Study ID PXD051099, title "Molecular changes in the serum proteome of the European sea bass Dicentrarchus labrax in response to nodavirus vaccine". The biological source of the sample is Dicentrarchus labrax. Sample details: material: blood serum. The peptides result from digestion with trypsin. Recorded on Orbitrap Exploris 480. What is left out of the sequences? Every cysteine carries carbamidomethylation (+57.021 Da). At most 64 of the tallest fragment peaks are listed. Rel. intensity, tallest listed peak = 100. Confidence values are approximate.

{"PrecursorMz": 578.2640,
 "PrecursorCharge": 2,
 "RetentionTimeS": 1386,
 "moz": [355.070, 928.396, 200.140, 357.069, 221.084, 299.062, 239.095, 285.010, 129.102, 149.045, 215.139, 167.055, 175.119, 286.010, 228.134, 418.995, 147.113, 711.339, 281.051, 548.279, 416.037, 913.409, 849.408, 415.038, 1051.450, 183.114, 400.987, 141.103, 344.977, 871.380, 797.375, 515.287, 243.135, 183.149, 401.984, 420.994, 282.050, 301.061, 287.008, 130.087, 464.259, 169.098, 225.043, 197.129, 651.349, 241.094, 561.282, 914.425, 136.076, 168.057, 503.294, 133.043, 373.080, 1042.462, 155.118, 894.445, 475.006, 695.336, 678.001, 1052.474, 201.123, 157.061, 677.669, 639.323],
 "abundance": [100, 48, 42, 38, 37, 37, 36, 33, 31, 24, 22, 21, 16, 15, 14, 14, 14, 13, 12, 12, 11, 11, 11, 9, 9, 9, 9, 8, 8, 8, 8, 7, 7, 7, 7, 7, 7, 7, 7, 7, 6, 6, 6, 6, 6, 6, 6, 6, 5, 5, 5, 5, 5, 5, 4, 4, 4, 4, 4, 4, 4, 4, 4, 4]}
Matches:
- NLGCYSQASR (75%)
- something else (25%)
Precursor neutral mass: 1154.513 Da
Peak assignments: 133.04 Imm-C(cam) | 136.08 Imm-Y | 175.12 y1 | 200.14 a2 | 228.13 b2 | 548.28 y5 | 711.34 y6 | 871.38 y7 | 928.40 y8